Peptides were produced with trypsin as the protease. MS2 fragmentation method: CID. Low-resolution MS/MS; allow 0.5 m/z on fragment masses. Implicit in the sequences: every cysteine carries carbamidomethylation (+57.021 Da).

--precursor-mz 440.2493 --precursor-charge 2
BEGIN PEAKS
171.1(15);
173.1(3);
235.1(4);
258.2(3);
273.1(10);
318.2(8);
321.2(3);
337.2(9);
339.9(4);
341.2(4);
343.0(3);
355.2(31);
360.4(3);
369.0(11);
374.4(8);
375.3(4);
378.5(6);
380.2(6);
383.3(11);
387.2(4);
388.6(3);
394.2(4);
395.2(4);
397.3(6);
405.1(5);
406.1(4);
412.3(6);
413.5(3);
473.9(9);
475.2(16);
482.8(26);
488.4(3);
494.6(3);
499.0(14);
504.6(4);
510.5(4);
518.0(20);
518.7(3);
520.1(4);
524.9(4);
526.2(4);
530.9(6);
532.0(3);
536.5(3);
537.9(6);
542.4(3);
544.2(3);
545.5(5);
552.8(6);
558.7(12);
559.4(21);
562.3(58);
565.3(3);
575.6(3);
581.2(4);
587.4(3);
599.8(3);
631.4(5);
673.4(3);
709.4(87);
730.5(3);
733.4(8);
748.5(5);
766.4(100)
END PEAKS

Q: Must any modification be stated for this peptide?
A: No modification to report.

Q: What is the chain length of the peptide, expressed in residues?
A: Its length is 8 residues.

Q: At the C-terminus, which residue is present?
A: Lysine, symbol K.

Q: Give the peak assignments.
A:
475.2	y4
562.3	y5 +S
709.4	y6 +F
355.2	y6++
766.4	y7 +G
171.1	b2 +IG
318.2	b3 +F
733.4	b7
258.2	y2-NH3
748.5	y7-H2O
387.2	b4-H2O
587.4	b6-H2O

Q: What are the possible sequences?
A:
1) IGFSTVQK | 99%

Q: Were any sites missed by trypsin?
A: Zero.

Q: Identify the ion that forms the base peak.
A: The peak at m/z 766.4 is y7: the last 7 residues (GFSTVQK), charge 1+.